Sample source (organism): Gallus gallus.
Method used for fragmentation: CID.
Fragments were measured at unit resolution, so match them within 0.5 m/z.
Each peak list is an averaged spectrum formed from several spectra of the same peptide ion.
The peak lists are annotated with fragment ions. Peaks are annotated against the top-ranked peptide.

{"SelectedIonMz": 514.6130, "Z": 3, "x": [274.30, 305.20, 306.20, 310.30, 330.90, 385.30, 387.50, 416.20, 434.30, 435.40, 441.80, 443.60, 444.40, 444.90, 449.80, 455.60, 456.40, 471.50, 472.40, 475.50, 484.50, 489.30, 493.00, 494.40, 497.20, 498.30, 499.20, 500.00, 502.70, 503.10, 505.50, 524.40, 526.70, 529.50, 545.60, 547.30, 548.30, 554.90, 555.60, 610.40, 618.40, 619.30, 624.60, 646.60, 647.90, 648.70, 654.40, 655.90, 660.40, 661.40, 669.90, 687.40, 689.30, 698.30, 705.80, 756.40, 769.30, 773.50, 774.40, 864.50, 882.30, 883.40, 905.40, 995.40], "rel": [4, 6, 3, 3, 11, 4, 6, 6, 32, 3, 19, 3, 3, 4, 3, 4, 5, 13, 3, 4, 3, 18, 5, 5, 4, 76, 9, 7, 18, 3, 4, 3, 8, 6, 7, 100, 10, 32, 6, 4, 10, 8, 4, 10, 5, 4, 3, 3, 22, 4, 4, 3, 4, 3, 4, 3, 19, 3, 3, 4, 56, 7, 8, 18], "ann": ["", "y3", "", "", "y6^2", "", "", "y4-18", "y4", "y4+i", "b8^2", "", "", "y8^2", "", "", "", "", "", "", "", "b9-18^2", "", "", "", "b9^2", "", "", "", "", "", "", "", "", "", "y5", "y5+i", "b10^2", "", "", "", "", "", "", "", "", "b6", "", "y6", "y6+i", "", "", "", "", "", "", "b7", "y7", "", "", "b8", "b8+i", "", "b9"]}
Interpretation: MPQVPTDLLLETGK 0.99
Modified residues: none; Formula: C68H116N16O22S; Calculated mass: 1540.8171 Da; Intensity explained: 67%; Cleavages seen: 6 of 13; From protein: Albumin (ALB, P19121); Organism: Gallus gallus